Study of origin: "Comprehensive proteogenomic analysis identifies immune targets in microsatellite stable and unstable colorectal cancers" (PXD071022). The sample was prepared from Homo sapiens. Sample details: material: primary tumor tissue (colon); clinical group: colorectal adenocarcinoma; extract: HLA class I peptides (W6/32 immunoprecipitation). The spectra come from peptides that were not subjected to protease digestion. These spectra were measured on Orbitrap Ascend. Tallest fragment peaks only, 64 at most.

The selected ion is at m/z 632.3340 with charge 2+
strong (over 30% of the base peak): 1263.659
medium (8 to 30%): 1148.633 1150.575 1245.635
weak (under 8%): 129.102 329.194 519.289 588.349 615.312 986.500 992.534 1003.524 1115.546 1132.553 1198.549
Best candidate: DRYHRFKEL
Conf.: 99%
PTMs: none | Calculated monoisotopic mass: 1262.6520 Da | Error: +1.1 ppm | Matched intensity: 81% | Cleavages seen: 4 of 8 | Order not fixed by the main ion series: Y3-K7
Peak annotations: 1263.659 [precursor]; 1148.633 [y8]; 1132.553 [b8]; 519.289 [y4-NH3]; 1003.524 [b7]; 1115.546 [b8-NH3]; 992.534 [y7]; 986.500 [b7-NH3]